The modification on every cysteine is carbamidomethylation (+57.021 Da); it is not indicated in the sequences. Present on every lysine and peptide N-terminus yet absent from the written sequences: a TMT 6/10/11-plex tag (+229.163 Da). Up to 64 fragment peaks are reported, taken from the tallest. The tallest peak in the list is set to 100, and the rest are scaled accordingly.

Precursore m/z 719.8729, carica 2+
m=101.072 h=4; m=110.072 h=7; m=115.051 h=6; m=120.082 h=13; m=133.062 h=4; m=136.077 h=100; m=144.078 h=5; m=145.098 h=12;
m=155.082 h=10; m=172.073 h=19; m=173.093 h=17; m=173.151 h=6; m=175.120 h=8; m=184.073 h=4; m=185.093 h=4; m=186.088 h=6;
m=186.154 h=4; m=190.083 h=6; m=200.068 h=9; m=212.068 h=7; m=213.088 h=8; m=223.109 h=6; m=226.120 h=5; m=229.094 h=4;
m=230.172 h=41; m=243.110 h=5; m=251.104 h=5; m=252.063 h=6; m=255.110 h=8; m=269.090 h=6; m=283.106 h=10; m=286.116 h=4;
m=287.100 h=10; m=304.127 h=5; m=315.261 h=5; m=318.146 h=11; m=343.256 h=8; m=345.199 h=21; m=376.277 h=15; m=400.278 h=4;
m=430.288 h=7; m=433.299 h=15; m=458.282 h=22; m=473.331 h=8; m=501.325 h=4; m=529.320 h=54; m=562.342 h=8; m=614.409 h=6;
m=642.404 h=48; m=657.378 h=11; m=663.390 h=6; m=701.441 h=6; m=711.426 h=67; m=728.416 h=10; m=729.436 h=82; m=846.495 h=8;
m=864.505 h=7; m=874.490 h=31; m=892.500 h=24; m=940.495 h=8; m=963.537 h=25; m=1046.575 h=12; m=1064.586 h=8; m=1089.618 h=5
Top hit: DIALSYATANGGG
Est. probability: 99%
Modifications: only the fixed ones
Elemental formula: C59[13C]4H100N15[15N]O22
Error: +0.7 ppm
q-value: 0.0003
Protein: Ketol-acid reductoisomerase (NADP(+)) (ilvC, Q0KCU2)
Residues: 162-174
Neutral mass: 1437.731 Da
Termini: one end was not made by the enzyme
Residues whose order the peaks leave open: none
Fragment assignments: 133.062 y2, 190.083 y3, 304.127 y4, 345.199 b1, 458.282 b2, 529.320 b3, 642.404 b4, 729.436 b5, 892.500 b6, 963.537 b7, 1064.586 b8, 115.051 y2-H2O, 172.073 y3-H2O, 286.116 y4-H2O, 287.100 y4-NH3, 711.426 b5-H2O, 874.490 b6-H2O, 1046.575 b8-H2O, 430.288 a2, 501.325 a3, 614.409 a4, 701.441 a5, 864.505 a6, 145.098 internal AT-CO, 155.082 internal AT-H2O, 173.093 internal AT, 186.088 internal AN, 223.109 internal SY-CO, 229.094 internal NGG, 243.110 internal ANG, 251.104 internal SY, 136.077 immonium Y, 230.172 cleaved tag

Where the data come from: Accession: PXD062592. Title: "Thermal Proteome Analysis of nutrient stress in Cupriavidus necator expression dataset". Taxonomy: Cupriavidus necator H16. Conditions of this sample: strain: H16; material: cells. Cleavage enzyme: trypsin. Instrument | Q Exactive. Multiply charged fragments may be listed at their singly charged m/z, since the data were charge-deconvoluted.